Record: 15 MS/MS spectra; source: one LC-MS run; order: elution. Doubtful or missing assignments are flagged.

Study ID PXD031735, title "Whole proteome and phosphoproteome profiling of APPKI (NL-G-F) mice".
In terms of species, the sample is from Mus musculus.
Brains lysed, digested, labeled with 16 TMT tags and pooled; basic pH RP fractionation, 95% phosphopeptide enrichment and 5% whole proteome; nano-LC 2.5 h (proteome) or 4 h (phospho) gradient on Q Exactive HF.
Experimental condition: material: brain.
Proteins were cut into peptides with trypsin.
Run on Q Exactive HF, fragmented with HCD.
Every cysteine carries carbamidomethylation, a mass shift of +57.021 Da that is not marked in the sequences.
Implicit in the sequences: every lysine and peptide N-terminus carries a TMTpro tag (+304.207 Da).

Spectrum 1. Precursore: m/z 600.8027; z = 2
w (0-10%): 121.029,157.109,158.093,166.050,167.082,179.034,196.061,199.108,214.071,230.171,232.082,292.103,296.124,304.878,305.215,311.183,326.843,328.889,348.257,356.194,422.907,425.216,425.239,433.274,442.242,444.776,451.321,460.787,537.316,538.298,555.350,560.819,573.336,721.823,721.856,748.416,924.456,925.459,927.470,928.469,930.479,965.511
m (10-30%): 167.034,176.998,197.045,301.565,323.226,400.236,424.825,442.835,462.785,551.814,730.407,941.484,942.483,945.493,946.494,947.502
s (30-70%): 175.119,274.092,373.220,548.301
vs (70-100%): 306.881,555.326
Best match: QDIS(ph)PTR, probability 0.98
Bond coverage: 4 of 6
Protein: Amyloid-beta A4 precursor protein-binding family A member 1 (Apba1, B2RUJ5)
Observed mass: 1199.591 Da
What each peak is:
157.109  y1-H2O+
158.093  y1-NH3+
175.119  y1+
305.215  whole tag
356.194  y3-NH3+
373.220  y3+
433.274  b1+
442.242  y4-H3PO4+
548.301  b2+
551.814  precursor-H3PO4++
555.326  y5-H3PO4+
730.407  b4-H3PO4+

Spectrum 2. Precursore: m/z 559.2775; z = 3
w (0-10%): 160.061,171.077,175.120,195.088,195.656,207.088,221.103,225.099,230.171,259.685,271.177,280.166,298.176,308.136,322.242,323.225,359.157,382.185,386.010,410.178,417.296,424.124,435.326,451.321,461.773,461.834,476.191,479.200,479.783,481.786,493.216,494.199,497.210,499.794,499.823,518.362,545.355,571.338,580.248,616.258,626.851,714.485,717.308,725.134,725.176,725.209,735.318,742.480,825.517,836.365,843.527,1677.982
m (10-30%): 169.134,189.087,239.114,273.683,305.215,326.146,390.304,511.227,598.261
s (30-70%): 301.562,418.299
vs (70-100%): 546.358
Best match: IQPVTHSGQHS(ph)T, probability 0.65; alternatively IQPVTHSGQHST(ph), probability 0.35
The fragments leave the site open.
Protein: D(1A) dopamine receptor (Drd1, Q61616)
Observed mass: 1674.811 Da
What each peak is under the best match:
189.087  y2-H3PO4+
207.088  HS-H2O internal
221.103  TH-H2O internal
225.099  HS internal
239.114  TH internal
280.166  PVT-H2O internal
298.176  PVT internal
305.215  whole tag
326.146  y3-H3PO4+
390.304  a1+
410.178  HSGQ internal
418.299  b1+
424.124  y3+
481.786  b6-H2O++
511.227  y5-H3PO4+
518.362  a2+
546.358  b2+
598.261  y6-H3PO4+
626.851  b9++
714.485  a4+
735.318  y7-H3PO4+
742.480  b4+
825.517  b5-H2O+
836.365  y8-H3PO4+
843.527  b5+

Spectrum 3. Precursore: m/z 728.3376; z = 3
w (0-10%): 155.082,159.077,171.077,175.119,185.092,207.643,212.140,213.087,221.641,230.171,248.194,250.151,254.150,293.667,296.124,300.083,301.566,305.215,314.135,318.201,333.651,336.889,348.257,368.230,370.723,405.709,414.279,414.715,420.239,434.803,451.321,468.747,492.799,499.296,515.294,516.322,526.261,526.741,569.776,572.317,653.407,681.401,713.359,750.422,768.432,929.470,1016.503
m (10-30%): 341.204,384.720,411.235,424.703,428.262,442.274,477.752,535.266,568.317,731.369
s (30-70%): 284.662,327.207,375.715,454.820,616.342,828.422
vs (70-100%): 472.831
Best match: HGS(ph)LSADDSTPDTSPGVR, probability 0.98
Bond coverage: 12 of 17
Protein: C2 calcium-dependent domain-containing protein 4C (C2cd4c, Q5HZI2)
Observed mass: 2181.991 Da
What each peak is:
155.082  PG internal
159.077  SA internal
175.119  y1+
185.092  SP internal
213.087  PD internal
221.641  b1++
250.151  b2++
254.150  PGV internal
284.662  b3-H3PO4++
296.124  TPD-H2O internal
305.215  whole tag
314.135  TPD internal
333.651  b3++
341.204  b4-H3PO4++
384.720  b5-H3PO4++
405.709  y8-H2O++
411.235  y4-NH3+
414.279  a1+
414.715  y8++
420.239  b6-H3PO4++
424.703  b5-H2O++
428.262  y4+
442.274  b1+
477.752  b7-H3PO4++
499.296  b2+
515.294  y5+
526.741  b7++
535.266  b8-H3PO4++
568.317  b3-H3PO4+
616.342  y6+
681.401  b4-H3PO4+
713.359  y7-H2O+
731.369  y7+
768.432  b5-H3PO4+
828.422  y8+
929.470  y9+
1016.503  y10+

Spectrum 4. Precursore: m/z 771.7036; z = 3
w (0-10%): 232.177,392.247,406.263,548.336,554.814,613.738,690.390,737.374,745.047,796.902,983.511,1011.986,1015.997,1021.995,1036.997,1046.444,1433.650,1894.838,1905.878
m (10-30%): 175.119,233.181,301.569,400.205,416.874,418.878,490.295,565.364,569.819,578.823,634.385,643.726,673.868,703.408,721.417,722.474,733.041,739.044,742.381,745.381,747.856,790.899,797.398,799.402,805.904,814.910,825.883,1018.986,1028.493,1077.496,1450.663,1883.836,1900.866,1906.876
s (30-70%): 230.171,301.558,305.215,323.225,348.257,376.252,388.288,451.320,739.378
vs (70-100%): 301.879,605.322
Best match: ANDHGYDNFRSS(ph)NK, probability 0.80; alternatively ANDHGYDNFRS(ph)SNK, probability 0.20
The fragments leave the site open.
Observed mass: 2312.089 Da
What each peak is under the best match:
305.215  whole tag
348.257  a1+
376.252  b1+
400.205  b5++
451.320  y1+
490.295  b2+
548.336  y2-NH3+
565.364  y2+
569.819  y7-H3PO4++
605.322  b3+
634.385  y3-H3PO4+
721.417  y4-H3PO4+
737.374  y10-H3PO4++
739.044  precursor-H3PO4+++
739.378  precursor-H3PO4+++ 13C
742.381  b4+
747.856  b10++
799.402  b5+
805.904  y11-H3PO4++
825.883  b12-H3PO4++
1077.496  b7+

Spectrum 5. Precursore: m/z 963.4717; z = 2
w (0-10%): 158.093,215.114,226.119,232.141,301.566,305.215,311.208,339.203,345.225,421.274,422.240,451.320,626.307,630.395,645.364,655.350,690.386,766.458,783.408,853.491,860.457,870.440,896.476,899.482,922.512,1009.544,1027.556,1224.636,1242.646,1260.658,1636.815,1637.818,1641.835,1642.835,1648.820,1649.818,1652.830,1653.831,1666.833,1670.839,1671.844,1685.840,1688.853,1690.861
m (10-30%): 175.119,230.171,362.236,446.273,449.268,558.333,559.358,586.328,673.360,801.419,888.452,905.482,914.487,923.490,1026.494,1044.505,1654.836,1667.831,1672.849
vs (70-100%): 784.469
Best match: GSHSQSSS(ph)PGALTLGR, probability 0.99
Bond coverage: 13 of 15
Protein: Synapsin-1 (Syn1, O88935)
Observed mass: 1924.929 Da
What each peak is:
158.093  y1-NH3+
175.119  y1+
215.114  y2-NH3+
226.119  PGA internal
232.141  y2+
305.215  whole tag
339.203  PGAL internal
345.225  y3+
362.236  b1+
421.274  a2+
446.273  y4+
449.268  b2+
558.333  a3+
559.358  y5+
586.328  b3+
630.395  y6+
645.364  a4+
655.350  b4-H2O+
673.360  b4+
766.458  y8-H2O+
783.408  b5-H2O+
784.469  y8+
801.419  b5+
853.491  y9-H3PO4+
860.457  a6+
870.440  b6-H2O+
888.452  b6+
914.487  precursor-H3PO4++
1027.556  y11-H3PO4+
1044.505  b8-H3PO4+
1242.646  y13-H3PO4+

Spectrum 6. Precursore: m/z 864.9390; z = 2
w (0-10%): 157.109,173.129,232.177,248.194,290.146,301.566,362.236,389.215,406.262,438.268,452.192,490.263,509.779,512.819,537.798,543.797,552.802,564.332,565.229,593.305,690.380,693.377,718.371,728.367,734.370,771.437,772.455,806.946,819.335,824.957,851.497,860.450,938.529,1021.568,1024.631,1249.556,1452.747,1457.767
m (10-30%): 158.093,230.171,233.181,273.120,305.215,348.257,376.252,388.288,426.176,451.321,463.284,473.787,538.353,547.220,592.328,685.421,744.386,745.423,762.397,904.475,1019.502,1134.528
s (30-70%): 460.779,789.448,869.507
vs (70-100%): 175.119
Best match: ASETS(ph)PSFSK, probability 0.99
Bond coverage: 9 of 9
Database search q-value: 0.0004
Protein: Ataxin-2 (Atxn2, O70305)
Observed mass: 1727.863 Da
What each peak is:
305.215  whole tag
348.257  a1+
376.252  b1+
451.321  y1+
463.284  b2+
538.353  y2+
564.332  a3+
592.328  b3+
685.421  y3+
693.377  b4+
762.397  b5-H3PO4+
772.455  y4+
851.497  y5-H2O+
869.507  y5+
938.529  y6-H3PO4+

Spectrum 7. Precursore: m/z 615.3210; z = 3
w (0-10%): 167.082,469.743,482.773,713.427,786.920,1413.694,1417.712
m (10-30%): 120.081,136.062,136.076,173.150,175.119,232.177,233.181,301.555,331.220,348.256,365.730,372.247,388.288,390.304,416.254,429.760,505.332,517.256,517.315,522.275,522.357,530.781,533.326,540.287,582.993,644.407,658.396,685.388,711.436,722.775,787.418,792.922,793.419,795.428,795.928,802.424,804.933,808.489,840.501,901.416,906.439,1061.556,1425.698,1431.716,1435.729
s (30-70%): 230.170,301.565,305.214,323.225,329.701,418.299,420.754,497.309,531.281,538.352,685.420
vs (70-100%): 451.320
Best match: LSRS(ph)ESDFSK, probability 0.90; alternatively LSRSES(ph)DFSK, probability 0.05
The fragments leave the site open.
Bond coverage: 6 of 9
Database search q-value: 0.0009
Protein: Protein unc-13 homolog C (Unc13c, Q8K0T7)
Observed mass: 1842.941 Da
What each peak is under the best match:
120.081  F immonium
305.214  whole tag
331.220  b3++
365.730  b4-H3PO4++
390.304  a1+
418.299  b1+
451.320  y1+
505.332  b2+
531.281  b7-H3PO4++
538.352  y2+
644.407  b3-NH3+
685.420  y3+
1061.556  b7-H3PO4+

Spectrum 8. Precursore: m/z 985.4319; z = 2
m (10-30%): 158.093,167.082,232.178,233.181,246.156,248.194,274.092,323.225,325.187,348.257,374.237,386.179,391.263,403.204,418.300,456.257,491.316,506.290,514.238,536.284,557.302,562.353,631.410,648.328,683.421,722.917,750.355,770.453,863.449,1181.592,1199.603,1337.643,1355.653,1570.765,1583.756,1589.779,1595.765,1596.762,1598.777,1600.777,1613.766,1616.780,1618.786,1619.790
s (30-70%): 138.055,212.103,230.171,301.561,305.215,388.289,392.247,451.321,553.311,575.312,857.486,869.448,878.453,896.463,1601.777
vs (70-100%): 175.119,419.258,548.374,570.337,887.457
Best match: NSS(ph)GSS(ph)ESSLPNLAR, probability 0.50; alternatively NSS(ph)GS(ph)SESSLPNLAR, probability 0.45
The fragments leave the site open.
Protein: AP2-associated protein kinase 1 (Aak1, Q3UHJ0)
Observed mass: 1968.849 Da
What each peak is under the best match:
158.093  y1-NH3+
175.119  y1+
246.156  y2+
305.215  whole tag
325.187  LPN internal
391.263  a1+
419.258  b1+
456.257  y4-NH3+
506.290  b2+
553.311  y5-NH3+
570.337  y5+
575.312  b3-H3PO4+
683.421  y6+
770.453  y7+
857.486  y8+
1199.603  y12-H3PO4+

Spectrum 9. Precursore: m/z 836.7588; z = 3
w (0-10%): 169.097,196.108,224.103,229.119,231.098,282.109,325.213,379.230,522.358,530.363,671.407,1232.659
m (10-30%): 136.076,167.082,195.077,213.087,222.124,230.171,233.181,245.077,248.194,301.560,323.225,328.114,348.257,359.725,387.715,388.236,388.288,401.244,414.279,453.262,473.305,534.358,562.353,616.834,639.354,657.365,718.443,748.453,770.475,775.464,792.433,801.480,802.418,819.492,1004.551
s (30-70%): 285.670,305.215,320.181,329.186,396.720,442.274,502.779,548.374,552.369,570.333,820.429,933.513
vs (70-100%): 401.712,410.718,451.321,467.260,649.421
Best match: HQSYLALDETETS(ph)PTK, probability 0.98
Bond coverage: 10 of 15
Protein: 480-kDa ankyrinG (Ank3, W6PPR4)
Observed mass: 2507.255 Da
What each peak is:
136.076  Y immonium
213.087  ET-H2O internal
229.119  LD internal
231.098  ET internal
245.077  DE internal
285.670  b2++
305.215  whole tag
320.181  b3-H2O++
325.213  y3++
329.186  b3++
359.725  y4-H3PO4++
401.712  b4-H2O++
410.718  b4++
414.279  a1+
442.274  b1+
451.321  y1+
467.260  b5++
502.779  b6++
534.358  y2-H2O+
552.369  y2+
570.333  b2+
616.834  b8++
639.354  b3-H2O+
649.421  y3+
657.365  b3+
718.443  y4-H3PO4+
792.433  a4+
802.418  b4-H2O+
819.492  y5-H3PO4+
820.429  b4+
933.513  b5+
1004.551  b6+
1232.659  b8+

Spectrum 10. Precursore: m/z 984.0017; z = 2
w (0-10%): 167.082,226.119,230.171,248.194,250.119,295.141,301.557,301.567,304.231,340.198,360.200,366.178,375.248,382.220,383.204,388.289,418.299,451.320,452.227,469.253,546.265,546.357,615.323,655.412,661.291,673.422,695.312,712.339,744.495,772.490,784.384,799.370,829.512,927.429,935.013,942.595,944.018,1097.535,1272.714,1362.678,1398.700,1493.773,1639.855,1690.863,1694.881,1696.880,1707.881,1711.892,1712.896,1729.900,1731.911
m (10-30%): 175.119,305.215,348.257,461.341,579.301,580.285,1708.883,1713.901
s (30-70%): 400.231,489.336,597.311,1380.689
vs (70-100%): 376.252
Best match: ALPSVGLQSDQS(ph)PQR, probability 0.99
Bond coverage: 9 of 14
Protein: Anion exchange protein 3 (Slc4a3, P16283)
Observed mass: 1965.989 Da
What each peak is:
175.119  y1+
226.119  PQ internal
305.215  whole tag
348.257  a1+
376.252  b1+
382.220  y3-H2O+
383.204  y3-NH3+
400.231  y3+
461.341  a2+
469.253  y4-H3PO4+
489.336  b2+
597.311  y5-H3PO4+
655.412  b4-H2O+
673.422  b4+
712.339  y6-H3PO4+
744.495  a5+
772.490  b5+
799.370  y7-H3PO4+
829.512  b6+
927.429  y8-H3PO4+
935.013  precursor-H3PO4++
942.595  b7+
1097.535  y10-H3PO4+
1272.714  b10+
1380.689  y13-H3PO4+
1493.773  y14-H3PO4+

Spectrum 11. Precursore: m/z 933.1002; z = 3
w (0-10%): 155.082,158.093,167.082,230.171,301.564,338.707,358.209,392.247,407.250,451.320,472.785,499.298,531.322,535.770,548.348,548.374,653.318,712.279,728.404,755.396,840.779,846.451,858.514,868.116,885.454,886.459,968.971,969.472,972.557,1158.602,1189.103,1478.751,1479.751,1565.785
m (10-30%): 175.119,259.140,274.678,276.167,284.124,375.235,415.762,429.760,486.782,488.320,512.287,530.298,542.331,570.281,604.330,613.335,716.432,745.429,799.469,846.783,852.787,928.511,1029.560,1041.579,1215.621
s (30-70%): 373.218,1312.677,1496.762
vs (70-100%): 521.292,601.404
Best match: SRQS(ph)LNS(ph)PSPGETEM(ox)DLLVTR, probability 0.60; alternatively SRQS(ph)LNSPS(ph)PGETEM(ox)DLLVTR, probability 0.25; alternatively SRQS(ph)LNSPSPGET(ph)EM(ox)DLLVTR, probability 0.10
The fragments leave the site open.
Observed mass: 2796.279 Da
What each peak is under the best match:
155.082  PG internal
158.093  y1-NH3+
175.119  y1+
259.140  y2-NH3+
274.678  b2++
276.167  y2+
284.124  PGE internal
338.707  b3++
358.209  y3-NH3+
373.218  b4-H3PO4++
375.235  y3+
392.247  b1+
429.760  b5-H3PO4++
486.782  b6-H3PO4++
488.320  y4+
531.322  b2-NH3+
535.770  b6++
548.348  b2+
570.281  b7-H3PO4++
601.404  y5+
716.432  y6+
745.429  b4-H3PO4+
799.469  y7-CH4SO+
858.514  b5-H3PO4+
928.511  y8-CH4SO+
972.557  b6-H3PO4+
1029.560  y9-CH4SO+
1158.602  y10-CH4SO+
1215.621  y11-CH4SO+
1312.677  y12-CH4SO+
1496.762  y14-CH4SO+

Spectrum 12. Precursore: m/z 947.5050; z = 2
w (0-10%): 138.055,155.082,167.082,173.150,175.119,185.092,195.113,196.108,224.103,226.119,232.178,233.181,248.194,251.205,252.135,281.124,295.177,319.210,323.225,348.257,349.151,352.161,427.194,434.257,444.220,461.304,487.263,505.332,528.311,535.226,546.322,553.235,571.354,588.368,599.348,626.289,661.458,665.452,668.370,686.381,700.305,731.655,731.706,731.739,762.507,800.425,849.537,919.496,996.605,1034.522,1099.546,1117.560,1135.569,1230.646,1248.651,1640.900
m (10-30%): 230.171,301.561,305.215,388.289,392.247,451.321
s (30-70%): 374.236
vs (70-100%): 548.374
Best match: SPGAS(ph)NFSTLPK, probability 0.65; alternatively S(ph)PGASNFSTLPK, probability 0.35
The fragments leave the site open.
Protein: Ubiquitin carboxyl-terminal hydrolase 15 (Usp15, Q8R5H1)
Observed mass: 1892.995 Da
What each peak is under the best match:
155.082  PG internal
226.119  PGA internal
305.215  whole tag
349.151  NFS internal
392.247  b1+
451.321  y1+
461.304  a2+
528.311  b3-H2O+
546.322  b3+
548.374  y2+
599.348  b4-H2O+
661.458  y3+
686.381  b5-H3PO4+
762.507  y4+
800.425  b6-H3PO4+
849.537  y5+
996.605  y6+
1034.522  b8-H3PO4+
1135.569  b9-H3PO4+
1248.651  b10-H3PO4+

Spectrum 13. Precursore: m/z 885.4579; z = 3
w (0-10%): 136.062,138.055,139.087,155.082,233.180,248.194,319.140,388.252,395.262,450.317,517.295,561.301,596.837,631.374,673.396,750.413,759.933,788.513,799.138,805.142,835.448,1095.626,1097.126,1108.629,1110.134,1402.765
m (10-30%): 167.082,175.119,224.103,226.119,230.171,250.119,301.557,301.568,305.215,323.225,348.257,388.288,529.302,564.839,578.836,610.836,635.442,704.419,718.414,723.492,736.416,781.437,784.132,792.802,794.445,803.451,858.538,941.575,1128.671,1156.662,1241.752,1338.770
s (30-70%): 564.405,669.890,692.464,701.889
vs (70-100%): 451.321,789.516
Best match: M(ox)ERPSISVIS(ph)PTS(ph)PGALK, probability 0.95
Bond coverage: 7 of 17
Protein: Regulating synaptic membrane exocytosis protein 1 (Rims1, Q99NE5)
Observed mass: 2653.352 Da
What each peak is:
226.119  PGA internal
305.215  whole tag
395.262  y5++
451.321  y1+
517.295  b2-CH4SO+
561.301  b7++
564.405  y2+
610.836  b8++
635.442  y3+
673.396  b3-CH4SO+
692.464  y4+
701.889  b10-H3PO4++
750.413  b11-H3PO4++
789.516  y5+
858.538  y6-H3PO4+
1156.662  b8-CH4SO+
1402.765  b10-H3PO4+

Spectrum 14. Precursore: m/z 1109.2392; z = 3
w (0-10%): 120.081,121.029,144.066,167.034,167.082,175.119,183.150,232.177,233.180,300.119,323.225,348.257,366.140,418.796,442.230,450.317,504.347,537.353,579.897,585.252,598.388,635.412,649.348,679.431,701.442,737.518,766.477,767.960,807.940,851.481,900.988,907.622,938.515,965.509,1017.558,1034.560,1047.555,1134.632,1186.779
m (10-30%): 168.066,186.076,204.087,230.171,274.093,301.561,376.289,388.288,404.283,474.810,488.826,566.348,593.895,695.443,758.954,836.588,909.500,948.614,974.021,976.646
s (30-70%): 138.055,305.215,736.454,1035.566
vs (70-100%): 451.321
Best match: VKAS(ph)PITNDGEDEFVPSDGLDK, probability 0.99
Bond coverage: 12 of 21
Protein: DNA topoisomerase 2-beta (Top2b, Q64511)
Observed mass: 3324.696 Da
What each peak is:
120.081  F immonium
300.119  PSD internal
305.215  whole tag
376.289  a1+
404.283  b1+
418.796  b2++
451.321  y1+
488.826  b4-H3PO4++
504.347  KA internal
537.353  b5-H3PO4++
566.348  y2+
585.252  PSDGLD internal
593.895  b6-H3PO4++
679.431  y3+
701.442  b8-H3PO4++
736.454  y4+
758.954  b9-H3PO4++
807.940  b9++
836.588  b2+
851.481  y5+
907.622  b3+
909.500  b12-H3PO4++
938.515  y6+
974.021  b13-H3PO4++
976.646  b4-H3PO4+
1017.558  y7-H2O+
1035.566  y7+
1047.555  b14-H3PO4++
1134.632  y8+
1186.779  b6-H3PO4+

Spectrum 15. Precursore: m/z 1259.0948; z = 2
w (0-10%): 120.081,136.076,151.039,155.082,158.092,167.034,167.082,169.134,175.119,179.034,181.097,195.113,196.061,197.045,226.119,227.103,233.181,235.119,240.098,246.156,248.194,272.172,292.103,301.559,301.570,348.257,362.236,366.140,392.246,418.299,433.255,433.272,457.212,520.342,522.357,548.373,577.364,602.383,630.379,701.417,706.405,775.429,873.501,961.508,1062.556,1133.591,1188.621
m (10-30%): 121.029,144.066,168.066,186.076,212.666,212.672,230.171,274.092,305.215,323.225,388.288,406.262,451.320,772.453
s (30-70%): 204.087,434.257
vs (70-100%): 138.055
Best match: EPVAATWEAT(ph)WSEGS(ph)K, probability 0.50; alternatively EPVAATWEATWS(ph)EGS(ph)K, probability 0.40
The fragments leave the site open.
Protein: LIM domain only 7 (Lmo7, A0AAQ4VMW3)
Observed mass: 2516.175 Da
What each peak is under the best match:
305.215  whole tag
406.262  a1+
434.257  b1+
451.320  y1+
520.342  y2-H3PO4+
577.364  y3-H3PO4+
602.383  a3+
630.379  b3+
701.417  b4+
706.405  y4-H3PO4+
772.453  b5+
873.501  b6+
1188.621  b8+